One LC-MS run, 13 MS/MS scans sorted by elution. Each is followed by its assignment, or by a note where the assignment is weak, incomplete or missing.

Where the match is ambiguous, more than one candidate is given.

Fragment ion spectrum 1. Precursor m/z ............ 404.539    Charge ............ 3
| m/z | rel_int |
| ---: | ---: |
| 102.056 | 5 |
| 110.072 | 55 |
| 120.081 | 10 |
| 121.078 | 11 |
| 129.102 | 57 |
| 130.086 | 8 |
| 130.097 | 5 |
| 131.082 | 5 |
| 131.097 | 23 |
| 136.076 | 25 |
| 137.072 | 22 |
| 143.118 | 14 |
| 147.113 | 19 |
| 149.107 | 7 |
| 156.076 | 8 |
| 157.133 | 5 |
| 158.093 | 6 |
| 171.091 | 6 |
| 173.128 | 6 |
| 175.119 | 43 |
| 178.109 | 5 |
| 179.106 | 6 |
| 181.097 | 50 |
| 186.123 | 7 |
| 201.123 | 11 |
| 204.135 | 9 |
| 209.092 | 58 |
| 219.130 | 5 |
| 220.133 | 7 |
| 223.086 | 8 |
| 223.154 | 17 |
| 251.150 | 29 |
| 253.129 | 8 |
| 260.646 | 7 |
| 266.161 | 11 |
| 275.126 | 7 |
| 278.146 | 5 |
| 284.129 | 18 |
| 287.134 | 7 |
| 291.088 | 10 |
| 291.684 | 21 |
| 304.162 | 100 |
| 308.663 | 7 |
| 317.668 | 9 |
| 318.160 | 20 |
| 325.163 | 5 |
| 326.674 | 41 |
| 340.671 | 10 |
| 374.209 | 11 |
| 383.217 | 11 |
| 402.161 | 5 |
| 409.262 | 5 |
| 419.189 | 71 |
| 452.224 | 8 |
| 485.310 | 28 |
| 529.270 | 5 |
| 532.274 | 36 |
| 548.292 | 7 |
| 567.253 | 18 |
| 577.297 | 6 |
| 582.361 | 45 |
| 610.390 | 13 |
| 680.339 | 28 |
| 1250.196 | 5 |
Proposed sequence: HKGEDLIDER
Conf.: 0.98
Monoisotopic mass: 1210.5942 Da | Neutral mass: 1210.595 Da
Assigned peaks:
* 102.056 = imm E
* 110.072 = imm H
* 158.093 = y1-NH3
* 175.119 = y1
* 266.161 = b2
* 275.126 = b5-H2O^2
* 284.129 = b5^2
* 287.134 = y2-NH3
* 304.162 = y2
* 340.671 = b6^2
* 402.161 = y3-NH3
* 419.189 = y3
* 452.224 = b4
* 532.274 = y4
* 567.253 = b5
* 680.339 = b6

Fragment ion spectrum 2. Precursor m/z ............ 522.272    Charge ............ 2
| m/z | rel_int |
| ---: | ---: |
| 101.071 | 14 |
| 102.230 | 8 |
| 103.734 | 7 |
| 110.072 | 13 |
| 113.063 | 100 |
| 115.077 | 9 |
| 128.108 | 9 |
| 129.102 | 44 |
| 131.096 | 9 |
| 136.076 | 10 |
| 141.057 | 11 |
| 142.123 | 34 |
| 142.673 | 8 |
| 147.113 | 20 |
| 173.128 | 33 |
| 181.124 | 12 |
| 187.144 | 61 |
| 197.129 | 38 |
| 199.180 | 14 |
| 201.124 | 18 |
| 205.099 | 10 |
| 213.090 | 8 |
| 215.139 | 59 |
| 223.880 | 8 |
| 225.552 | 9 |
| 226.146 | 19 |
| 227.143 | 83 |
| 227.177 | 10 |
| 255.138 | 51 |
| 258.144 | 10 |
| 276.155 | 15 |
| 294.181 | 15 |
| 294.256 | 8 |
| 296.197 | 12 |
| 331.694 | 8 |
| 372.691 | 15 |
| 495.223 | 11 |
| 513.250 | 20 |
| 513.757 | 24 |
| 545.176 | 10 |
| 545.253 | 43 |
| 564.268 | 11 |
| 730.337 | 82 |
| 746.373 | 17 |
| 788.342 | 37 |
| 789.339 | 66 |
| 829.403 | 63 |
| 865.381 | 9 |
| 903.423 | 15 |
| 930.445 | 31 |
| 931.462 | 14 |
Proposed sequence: ITVGQGPDEK
Conf.: 0.99
Monoisotopic mass: 1042.5295 Da | Neutral mass: 1042.529 Da
Assigned peaks:
* 101.071 = imm Q
* 129.102 = y1-H2O
* 147.113 = y1
* 187.144 = a2
* 197.129 = b2-H2O
* 215.139 = b2
* 258.144 = y2-H2O
* 276.155 = y2
* 296.197 = b3-H2O
* 513.757 = prec-NH3^2
* 545.253 = y5
* 730.337 = y7
* 829.403 = y8
* 930.445 = y9

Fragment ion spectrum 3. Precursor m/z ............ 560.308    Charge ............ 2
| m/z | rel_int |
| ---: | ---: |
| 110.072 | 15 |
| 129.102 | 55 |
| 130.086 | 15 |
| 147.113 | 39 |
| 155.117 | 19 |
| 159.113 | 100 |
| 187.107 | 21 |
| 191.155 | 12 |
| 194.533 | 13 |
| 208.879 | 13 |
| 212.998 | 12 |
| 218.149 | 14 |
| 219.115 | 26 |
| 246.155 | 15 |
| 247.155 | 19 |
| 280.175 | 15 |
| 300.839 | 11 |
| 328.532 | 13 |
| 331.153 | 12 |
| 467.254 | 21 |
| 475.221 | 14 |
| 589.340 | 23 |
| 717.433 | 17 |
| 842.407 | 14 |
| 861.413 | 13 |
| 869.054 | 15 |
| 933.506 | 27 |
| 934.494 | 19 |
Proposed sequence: SVTDKPTMIK
Conf.: 0.90
Monoisotopic mass: 1118.6005 Da | Neutral mass: 1118.601 Da
Assigned peaks:
* 129.102 = y1-H2O
* 130.086 = y1-NH3
* 147.113 = y1
* 159.113 = a2
* 187.107 = b2
* 467.254 = y8^2
* 589.340 = y5
* 717.433 = y6
* 842.407 = b8-H2O
* 933.506 = y8

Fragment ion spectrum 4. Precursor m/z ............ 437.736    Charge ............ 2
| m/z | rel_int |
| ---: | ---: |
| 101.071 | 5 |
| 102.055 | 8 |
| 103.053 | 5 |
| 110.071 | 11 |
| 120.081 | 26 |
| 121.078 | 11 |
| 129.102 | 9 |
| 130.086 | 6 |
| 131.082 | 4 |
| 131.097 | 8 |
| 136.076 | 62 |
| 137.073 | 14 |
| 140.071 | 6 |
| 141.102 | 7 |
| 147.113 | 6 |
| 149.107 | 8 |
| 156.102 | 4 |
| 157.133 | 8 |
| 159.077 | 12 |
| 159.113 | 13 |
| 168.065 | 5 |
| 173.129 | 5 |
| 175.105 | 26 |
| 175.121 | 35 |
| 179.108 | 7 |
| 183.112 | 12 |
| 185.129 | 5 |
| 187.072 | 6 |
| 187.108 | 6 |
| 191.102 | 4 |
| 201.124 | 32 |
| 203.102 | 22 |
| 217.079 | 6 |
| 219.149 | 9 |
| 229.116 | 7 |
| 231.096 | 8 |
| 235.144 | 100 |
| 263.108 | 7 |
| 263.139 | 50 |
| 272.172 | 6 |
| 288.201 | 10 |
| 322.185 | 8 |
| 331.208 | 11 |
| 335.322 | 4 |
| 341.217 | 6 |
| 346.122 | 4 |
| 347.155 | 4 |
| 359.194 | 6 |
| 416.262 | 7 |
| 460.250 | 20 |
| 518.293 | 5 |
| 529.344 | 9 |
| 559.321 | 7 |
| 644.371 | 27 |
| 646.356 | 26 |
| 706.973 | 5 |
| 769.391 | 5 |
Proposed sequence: TEDLIQR
Conf.: 0.75
Also possible: TEVELQR (0.05); something else (0.20)
Neutral mass: 873.457 Da
Assigned peaks, assuming the first:
* 101.071 = imm Q
* 102.055 = imm E
* 175.121 = y1
* 203.102 = a2
* 231.096 = b2
* 346.122 = b3
* 416.262 = y3
* 529.344 = y4
* 644.371 = y5

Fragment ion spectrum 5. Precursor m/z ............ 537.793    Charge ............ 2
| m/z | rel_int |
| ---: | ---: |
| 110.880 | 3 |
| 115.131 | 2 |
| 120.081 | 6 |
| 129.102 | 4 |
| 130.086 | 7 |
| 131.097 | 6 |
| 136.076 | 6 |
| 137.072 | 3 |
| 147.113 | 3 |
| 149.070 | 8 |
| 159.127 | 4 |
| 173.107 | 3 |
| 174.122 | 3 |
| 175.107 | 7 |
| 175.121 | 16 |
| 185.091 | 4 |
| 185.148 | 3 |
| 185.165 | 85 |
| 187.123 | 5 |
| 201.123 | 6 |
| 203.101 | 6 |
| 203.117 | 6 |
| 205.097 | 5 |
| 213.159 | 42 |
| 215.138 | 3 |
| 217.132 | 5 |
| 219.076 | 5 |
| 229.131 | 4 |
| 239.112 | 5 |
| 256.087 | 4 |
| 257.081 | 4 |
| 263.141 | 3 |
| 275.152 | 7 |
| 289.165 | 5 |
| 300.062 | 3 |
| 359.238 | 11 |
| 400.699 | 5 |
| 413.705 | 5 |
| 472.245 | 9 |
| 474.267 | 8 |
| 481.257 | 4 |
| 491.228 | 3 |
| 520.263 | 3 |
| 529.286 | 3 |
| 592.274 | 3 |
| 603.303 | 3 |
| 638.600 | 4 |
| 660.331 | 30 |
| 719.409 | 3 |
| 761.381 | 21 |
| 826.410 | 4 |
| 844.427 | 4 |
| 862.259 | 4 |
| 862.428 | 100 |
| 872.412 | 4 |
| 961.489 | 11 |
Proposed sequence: IVTTGEDLAR
Conf.: 0.99
Monoisotopic mass: 1073.5717 Da | Neutral mass: 1073.571 Da
Assigned peaks:
* 175.107 = TT-CO internal
* 175.121 = y1
* 185.091 = TT-H2O internal
* 185.165 = a2
* 201.123 = VT internal
* 203.101 = TT internal
* 213.159 = b2
* 229.131 = y2-NH3
* 359.238 = y3
* 472.245 = y9-H2O^2
* 474.267 = y4
* 481.257 = y9^2
* 529.286 = prec-NH3^2
* 603.303 = y5
* 660.331 = y6
* 761.381 = y7
* 844.427 = y8-H2O
* 862.428 = y8
* 961.489 = y9

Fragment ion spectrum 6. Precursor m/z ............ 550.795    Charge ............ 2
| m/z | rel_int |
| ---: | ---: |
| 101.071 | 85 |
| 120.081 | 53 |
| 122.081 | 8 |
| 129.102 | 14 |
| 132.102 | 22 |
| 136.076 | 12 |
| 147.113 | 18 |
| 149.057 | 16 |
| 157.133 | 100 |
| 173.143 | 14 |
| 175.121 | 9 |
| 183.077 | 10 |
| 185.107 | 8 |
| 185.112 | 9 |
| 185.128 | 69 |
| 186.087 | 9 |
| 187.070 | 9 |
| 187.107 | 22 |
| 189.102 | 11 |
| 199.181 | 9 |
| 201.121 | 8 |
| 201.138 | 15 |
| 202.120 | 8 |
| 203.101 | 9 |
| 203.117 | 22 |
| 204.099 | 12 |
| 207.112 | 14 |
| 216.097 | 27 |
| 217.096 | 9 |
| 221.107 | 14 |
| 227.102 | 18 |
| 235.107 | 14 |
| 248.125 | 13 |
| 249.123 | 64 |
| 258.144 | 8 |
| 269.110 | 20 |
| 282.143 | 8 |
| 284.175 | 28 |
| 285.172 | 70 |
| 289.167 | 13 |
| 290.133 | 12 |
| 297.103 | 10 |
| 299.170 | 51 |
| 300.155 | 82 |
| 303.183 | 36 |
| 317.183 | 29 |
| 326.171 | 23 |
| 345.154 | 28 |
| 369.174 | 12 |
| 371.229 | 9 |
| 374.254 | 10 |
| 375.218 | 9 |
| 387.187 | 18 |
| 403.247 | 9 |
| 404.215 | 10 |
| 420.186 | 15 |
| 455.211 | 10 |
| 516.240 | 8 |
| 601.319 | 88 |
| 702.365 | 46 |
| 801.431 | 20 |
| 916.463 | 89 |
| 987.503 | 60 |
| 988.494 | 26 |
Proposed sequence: IADVTPEVEK
Conf.: 0.99
Monoisotopic mass: 1099.5761 Da | Neutral mass: 1099.575 Da
Assigned peaks:
* 129.102 = y1-H2O
* 147.113 = y1
* 157.133 = a2
* 185.128 = b2
* 258.144 = y2-H2O
* 282.143 = b3-H2O
* 300.155 = b3
* 326.171 = PEV internal
* 387.187 = ADVT internal
* 455.211 = PEVE internal
* 601.319 = y5
* 702.365 = y6
* 801.431 = y7
* 916.463 = y8
* 987.503 = y9

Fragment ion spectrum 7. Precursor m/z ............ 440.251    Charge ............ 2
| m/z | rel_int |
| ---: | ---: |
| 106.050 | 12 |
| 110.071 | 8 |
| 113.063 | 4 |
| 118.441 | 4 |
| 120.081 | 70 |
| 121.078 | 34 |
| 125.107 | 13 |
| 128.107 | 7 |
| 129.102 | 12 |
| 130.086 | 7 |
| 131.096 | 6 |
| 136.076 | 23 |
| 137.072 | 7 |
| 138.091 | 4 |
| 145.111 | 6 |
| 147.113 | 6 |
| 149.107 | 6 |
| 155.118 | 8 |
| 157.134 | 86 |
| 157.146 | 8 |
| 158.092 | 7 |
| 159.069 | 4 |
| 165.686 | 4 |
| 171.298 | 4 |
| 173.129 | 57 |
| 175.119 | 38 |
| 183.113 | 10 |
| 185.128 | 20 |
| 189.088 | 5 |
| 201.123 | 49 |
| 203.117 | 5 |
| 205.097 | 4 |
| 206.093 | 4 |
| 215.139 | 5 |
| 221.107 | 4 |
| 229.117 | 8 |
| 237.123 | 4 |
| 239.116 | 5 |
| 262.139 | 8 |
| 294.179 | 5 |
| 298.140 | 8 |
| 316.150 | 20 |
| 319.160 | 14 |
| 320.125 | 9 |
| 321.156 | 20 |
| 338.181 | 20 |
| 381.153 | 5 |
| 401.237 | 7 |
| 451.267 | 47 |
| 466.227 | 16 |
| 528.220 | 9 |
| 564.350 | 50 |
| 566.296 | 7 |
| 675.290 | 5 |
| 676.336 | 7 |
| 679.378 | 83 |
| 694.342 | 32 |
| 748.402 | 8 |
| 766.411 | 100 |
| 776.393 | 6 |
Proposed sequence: LSDIIYR
Conf.: 0.99
Monoisotopic mass: 878.4862 Da | Neutral mass: 878.487 Da
Assigned peaks:
* 136.076 = imm Y
* 158.092 = y1-NH3
* 173.129 = a2
* 175.119 = y1
* 183.113 = b2-H2O
* 201.123 = b2
* 229.117 = DI internal
* 298.140 = b3-H2O
* 316.150 = b3
* 321.156 = y2-NH3
* 338.181 = y2
* 451.267 = y3
* 564.350 = y4
* 679.378 = y5
* 748.402 = y6-H2O
* 766.411 = y6

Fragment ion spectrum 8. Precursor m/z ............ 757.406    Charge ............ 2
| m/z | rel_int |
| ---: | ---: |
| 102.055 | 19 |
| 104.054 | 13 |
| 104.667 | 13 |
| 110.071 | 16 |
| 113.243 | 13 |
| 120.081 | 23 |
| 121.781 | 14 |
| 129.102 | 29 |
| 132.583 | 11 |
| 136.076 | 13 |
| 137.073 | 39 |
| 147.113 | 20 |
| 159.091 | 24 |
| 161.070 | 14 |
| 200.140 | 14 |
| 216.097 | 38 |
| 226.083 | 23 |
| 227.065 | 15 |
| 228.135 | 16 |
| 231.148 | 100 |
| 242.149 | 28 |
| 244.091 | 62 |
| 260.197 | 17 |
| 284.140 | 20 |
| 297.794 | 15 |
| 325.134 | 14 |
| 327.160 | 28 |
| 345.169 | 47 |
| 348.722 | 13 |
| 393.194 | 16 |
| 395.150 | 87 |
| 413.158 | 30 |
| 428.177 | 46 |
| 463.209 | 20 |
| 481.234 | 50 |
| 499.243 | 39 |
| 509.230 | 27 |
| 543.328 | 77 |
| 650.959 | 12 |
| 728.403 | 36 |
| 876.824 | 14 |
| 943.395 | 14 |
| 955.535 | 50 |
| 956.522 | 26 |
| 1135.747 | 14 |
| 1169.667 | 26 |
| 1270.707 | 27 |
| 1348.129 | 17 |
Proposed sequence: NETTINIGQPWLK
Conf.: 0.99
Monoisotopic mass: 1512.7936 Da | Neutral mass: 1512.797 Da
Assigned peaks:
* 102.055 = imm E
* 129.102 = y1-H2O
* 147.113 = y1
* 159.091 = imm W
* 216.097 = a2
* 226.083 = b2-H2O
* 227.065 = b2-NH3
* 244.091 = b2
* 260.197 = y2
* 428.177 = b4-H2O
* 543.328 = y4
* 728.403 = y6
* 955.535 = y8
* 1169.667 = y10
* 1270.707 = y11

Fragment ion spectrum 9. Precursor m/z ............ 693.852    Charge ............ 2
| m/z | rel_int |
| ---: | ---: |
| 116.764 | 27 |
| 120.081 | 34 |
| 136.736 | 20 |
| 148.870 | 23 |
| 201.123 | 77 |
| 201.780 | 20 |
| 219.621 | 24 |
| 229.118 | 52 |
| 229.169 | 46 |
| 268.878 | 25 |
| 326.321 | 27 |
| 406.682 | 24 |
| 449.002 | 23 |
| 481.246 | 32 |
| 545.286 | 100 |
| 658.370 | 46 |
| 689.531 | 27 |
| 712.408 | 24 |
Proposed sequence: DIEEEIIPLC(+57.02)R
Conf.: 0.90
Monoisotopic mass: 1385.6861 Da | Neutral mass: 1385.689 Da
Assigned peaks:
* 201.123 = a2
* 229.118 = b2
* 545.286 = y4
* 658.370 = y5

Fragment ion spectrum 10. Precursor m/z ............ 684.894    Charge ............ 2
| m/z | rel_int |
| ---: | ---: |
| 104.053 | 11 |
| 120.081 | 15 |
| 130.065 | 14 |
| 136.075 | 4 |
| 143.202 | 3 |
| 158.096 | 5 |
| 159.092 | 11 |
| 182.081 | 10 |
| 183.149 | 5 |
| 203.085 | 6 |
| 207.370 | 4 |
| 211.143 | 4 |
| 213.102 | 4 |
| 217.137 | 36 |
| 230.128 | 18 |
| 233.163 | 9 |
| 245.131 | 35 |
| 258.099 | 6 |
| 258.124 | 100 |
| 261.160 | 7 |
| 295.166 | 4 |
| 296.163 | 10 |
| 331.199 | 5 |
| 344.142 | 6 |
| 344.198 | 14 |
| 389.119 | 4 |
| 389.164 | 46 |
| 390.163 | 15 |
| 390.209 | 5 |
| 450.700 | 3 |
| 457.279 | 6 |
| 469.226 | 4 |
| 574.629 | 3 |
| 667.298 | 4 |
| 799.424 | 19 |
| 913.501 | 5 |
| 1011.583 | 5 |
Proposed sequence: IPFVLPEELPSK
Conf.: 0.90
Monoisotopic mass: 1367.7701 Da | Neutral mass: 1367.773 Da
Assigned peaks:
* 120.081 = imm F
* 183.149 = a2
* 211.143 = b2
* 331.199 = y3
* 457.279 = b4
* 799.424 = y7
* 1011.583 = y9

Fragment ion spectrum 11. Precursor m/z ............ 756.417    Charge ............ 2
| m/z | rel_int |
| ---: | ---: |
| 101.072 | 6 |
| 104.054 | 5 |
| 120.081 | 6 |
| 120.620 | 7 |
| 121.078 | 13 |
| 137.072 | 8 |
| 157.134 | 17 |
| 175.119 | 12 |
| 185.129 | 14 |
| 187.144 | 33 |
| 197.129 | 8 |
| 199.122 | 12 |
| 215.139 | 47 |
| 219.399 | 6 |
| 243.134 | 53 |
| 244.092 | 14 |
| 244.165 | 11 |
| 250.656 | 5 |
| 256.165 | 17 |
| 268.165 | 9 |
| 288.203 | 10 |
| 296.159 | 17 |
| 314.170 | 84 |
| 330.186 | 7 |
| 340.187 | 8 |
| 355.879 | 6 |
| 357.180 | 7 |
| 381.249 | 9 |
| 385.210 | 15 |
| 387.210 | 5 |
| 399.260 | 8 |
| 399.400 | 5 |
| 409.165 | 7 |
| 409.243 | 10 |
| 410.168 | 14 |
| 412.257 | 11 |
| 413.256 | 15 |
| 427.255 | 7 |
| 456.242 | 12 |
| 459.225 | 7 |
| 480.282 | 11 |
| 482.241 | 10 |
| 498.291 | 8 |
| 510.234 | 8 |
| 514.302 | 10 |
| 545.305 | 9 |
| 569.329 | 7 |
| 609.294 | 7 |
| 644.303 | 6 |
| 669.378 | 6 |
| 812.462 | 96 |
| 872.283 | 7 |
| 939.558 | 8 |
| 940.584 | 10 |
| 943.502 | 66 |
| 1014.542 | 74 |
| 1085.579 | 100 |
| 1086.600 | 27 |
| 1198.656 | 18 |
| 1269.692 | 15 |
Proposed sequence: ELAIAAMGPIQELR
Conf.: 0.99
Monoisotopic mass: 1510.8177 Da | Neutral mass: 1510.819 Da
Assigned peaks:
* 101.072 = imm Q
* 104.054 = imm M
* 157.134 = LA-CO internal
* 175.119 = y1
* 185.129 = LA internal
* 215.139 = a2
* 243.134 = b2
* 256.165 = AIA internal
* 268.165 = GPI internal
* 288.203 = y2
* 296.159 = b3-H2O
* 314.170 = b3
* 399.260 = a4
* 409.243 = b4-H2O
* 427.255 = b4
* 480.282 = b5-H2O
* 498.291 = b5
* 545.305 = y4
* 569.329 = b6
* 812.462 = y7
* 943.502 = y8
* 1014.542 = y9
* 1085.579 = y10
* 1198.656 = y11
* 1269.692 = y12

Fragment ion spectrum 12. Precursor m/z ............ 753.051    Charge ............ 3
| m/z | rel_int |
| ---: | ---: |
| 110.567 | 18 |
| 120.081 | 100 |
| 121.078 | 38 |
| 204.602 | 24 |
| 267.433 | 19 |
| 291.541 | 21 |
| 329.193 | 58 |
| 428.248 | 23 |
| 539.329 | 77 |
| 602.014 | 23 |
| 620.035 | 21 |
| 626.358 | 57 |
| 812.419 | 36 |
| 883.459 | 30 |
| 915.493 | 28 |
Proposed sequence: KIDEVVEDAVEFADASPLPGR
Conf.: 0.90
Monoisotopic mass: 2256.1274 Da | Neutral mass: 2256.131 Da
Assigned peaks:
* 120.081 = imm F
* 329.193 = y3
* 539.329 = y5
* 626.358 = y6
* 812.419 = y8
* 883.459 = y9

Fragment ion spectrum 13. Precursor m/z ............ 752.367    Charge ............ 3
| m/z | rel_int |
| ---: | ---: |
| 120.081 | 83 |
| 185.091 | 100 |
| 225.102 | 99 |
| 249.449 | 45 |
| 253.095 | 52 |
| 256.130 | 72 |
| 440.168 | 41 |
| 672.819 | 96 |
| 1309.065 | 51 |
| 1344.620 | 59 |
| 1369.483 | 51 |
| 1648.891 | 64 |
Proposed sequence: (+42.01)-AAAAQLEDVPNDSLFHEVMR
Conf.: 0.60
Also possible: something else (0.40)
Neutral mass: 2254.079 Da
Assigned peaks:
* 120.081 = imm F
* 185.091 = b2
* 256.130 = b3
* 672.819 = y11^2
* 1344.620 = y11

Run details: The sample is from Physcomitrium patens. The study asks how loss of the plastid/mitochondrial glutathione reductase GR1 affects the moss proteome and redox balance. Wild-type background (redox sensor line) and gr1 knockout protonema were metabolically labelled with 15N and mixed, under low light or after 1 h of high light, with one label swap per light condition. The sample: material: protonema; treatment: high light; time: 1 h; mixed genotypes: wild type background (plastid roGFP2 sensor line) and gr1 knockout. The peptides come from proteins digested with trypsin. Instrument used: Q Exactive. Fragmentation used: HCD.